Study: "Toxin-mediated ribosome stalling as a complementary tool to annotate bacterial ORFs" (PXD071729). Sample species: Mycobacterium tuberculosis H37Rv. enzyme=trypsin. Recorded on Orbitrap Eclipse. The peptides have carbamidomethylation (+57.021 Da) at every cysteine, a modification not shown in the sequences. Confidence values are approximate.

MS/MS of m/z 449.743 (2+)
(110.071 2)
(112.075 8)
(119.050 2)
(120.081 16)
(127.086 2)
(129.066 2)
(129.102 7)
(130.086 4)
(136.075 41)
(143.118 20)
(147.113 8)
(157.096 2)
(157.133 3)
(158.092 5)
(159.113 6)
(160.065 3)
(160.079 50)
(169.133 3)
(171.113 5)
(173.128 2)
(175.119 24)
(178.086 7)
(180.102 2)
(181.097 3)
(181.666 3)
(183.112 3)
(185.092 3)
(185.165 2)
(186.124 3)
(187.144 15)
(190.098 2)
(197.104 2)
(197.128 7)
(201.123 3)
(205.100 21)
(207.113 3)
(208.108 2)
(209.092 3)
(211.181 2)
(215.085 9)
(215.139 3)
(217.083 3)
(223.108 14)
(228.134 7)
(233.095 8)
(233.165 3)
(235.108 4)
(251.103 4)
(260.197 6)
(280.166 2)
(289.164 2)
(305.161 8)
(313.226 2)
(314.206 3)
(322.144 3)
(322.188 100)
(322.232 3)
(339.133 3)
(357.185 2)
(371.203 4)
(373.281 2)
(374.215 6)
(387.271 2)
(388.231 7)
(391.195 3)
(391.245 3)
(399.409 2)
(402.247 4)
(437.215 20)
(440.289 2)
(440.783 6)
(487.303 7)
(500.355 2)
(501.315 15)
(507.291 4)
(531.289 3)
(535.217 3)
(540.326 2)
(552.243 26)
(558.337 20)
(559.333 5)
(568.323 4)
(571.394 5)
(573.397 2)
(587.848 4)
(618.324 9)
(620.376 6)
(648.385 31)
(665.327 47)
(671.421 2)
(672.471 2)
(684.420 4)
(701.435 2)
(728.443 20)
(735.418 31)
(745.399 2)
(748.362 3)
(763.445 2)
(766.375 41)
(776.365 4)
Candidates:
1. YSFINVR (99%)
Modified residues: none; Formula: C42H63N11O11; Explained intensity: 23%; Bond coverage: 5 of 6; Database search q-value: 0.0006; Source protein: Ribonuclease HII (rnhB, P9WH01); Protein's organism: Mycobacterium tuberculosis; Residues the ladder does not order: N5-V6
Assigned peaks: 120.08 -> F immonium, 136.08 -> Y immonium, 158.09 -> y1-NH3, 175.12 -> y1, 223.11 -> a2, 233.10 -> b2-H2O, 251.10 -> b2, 371.20 -> y3-NH3, 388.23 -> y3, 501.32 -> y4, 648.39 -> y5, 735.42 -> y6
Probably mixed in: GIGLAIAQR (2+), giving 171.11 -> b2, 228.13 -> b3, 374.22 -> y3, 487.30 -> y4, 558.34 -> y5, 671.42 -> y6, 728.44 -> y7